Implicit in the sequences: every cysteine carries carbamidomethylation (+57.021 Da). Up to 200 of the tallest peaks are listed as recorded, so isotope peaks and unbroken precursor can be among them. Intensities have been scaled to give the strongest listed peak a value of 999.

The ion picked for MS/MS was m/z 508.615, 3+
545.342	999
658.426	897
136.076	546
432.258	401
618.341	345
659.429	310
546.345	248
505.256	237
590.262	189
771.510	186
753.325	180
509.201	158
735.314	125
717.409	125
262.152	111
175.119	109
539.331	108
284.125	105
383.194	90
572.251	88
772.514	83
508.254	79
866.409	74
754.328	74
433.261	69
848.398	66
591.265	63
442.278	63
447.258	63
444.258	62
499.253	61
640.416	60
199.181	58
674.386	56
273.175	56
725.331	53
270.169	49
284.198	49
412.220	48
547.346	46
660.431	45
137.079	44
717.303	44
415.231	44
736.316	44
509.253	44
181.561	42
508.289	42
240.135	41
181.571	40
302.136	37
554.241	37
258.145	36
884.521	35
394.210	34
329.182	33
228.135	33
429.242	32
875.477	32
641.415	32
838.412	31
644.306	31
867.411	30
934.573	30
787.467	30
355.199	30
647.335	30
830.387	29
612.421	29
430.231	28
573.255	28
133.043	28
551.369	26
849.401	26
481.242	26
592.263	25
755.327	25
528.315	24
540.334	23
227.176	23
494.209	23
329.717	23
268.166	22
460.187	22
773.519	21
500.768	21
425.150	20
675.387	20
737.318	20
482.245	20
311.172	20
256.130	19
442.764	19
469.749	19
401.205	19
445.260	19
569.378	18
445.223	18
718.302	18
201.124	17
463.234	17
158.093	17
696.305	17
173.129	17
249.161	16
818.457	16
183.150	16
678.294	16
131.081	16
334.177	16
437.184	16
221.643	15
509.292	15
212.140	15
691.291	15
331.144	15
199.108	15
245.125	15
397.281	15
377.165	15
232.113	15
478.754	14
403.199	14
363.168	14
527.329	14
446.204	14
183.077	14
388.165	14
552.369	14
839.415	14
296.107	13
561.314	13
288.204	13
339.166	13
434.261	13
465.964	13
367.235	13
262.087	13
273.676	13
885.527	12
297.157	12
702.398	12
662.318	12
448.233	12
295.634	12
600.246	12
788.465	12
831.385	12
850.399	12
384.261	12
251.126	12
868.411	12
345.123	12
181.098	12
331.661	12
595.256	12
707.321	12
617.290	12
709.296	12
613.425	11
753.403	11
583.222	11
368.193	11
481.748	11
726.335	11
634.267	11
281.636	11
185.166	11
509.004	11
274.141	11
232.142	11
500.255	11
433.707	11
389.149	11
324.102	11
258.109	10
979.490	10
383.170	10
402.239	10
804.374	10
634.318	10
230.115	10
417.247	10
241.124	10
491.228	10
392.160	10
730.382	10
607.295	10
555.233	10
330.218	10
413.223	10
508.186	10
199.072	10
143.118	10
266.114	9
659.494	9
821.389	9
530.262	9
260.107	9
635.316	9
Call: K(ac)GTTCYLILK(ac)SR, highly likely
Modifications: acetylation on K1 and acetylation on K10; Molecular formula: C67H114N18O20S; Bonds covered: 10 of 11; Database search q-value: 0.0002; Protein match: Squalene synthase ERG9 (ERG9, P29704); Protein positions: 325-336; Precursor neutral mass: 1522.823 Da; Residues the ladder does not order: K1-G2
Fragment ions: Imm-C(cam) = 133.043, Imm-Y = 136.076, Imm-Y isotope = 137.079, a1 = 143.118, y1-17 = 158.093, y1 = 175.119, internal LI-28 = 199.181, internal LI = 227.176, b2 = 228.135, internal K(ac)S-18 = 240.135, y2-17 = 245.125, internal K(ac)S = 258.145, internal TC = 262.087, y2 = 262.152, y4^2+ = 273.175, y4^2+ isotope = 273.676, internal LK(ac) = 284.198, b5^2+ = 295.634, internal CY-28 = 296.107, b3-18 = 311.172, internal CY = 324.102, b3 = 329.182, y5^2+ = 329.717, y5^2+ isotope = 330.218, b6^2+ = 377.165, internal ILK(ac) = 397.281, b4-18 = 412.220, b4-18 isotope = 413.223, y3-17 = 415.231, internal TCY = 425.150, b4 = 430.231, y3 = 432.258, y3 isotope = 433.261, b7^2+ = 433.707, y3 2nd isotope = 434.261, internal CYL = 437.184, b8-18^2+ = 481.242, b8-18^2+ isotope = 481.748, y4-18 = 527.329, y4-17 = 528.315, y4 = 545.342, y4 isotope = 546.345, y4 2nd isotope = 547.346, b5-18 = 572.251, b5-18 isotope = 573.255, b5 = 590.262, b5 isotope = 591.265, b5 2nd isotope = 592.263, y5-18 = 640.416, y5-18 isotope = 641.415, y5 = 658.426, y5 isotope = 659.429, y5 2nd isotope = 660.431, a6 = 725.331, a6 isotope = 726.335, b6-18 = 735.314, b6-18 isotope = 736.316, b6-18 2nd isotope = 737.318, b6 = 753.325, b6 isotope = 754.328, b6 2nd isotope = 755.327, y6 = 771.510, y6 isotope = 772.514, y6 2nd isotope = 773.519, a7 = 838.412, a7 isotope = 839.415, b7-18 = 848.398, b7-18 isotope = 849.401, b7-18 2nd isotope = 850.399, b7 = 866.409, b7 isotope = 867.411, b7 2nd isotope = 868.411, y7 = 934.573, b8 = 979.490

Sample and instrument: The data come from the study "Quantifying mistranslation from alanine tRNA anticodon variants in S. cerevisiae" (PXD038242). Organism: Saccharomyces cerevisiae. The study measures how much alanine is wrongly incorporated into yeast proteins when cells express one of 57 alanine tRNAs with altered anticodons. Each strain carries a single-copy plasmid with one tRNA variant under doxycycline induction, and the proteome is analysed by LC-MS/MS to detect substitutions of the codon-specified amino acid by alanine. Sample conditions: material: cells; medium: medium lacking leucine and uracil. The digest was prepared with trypsin. Instrument = Orbitrap Eclipse; fragmentation = HCD.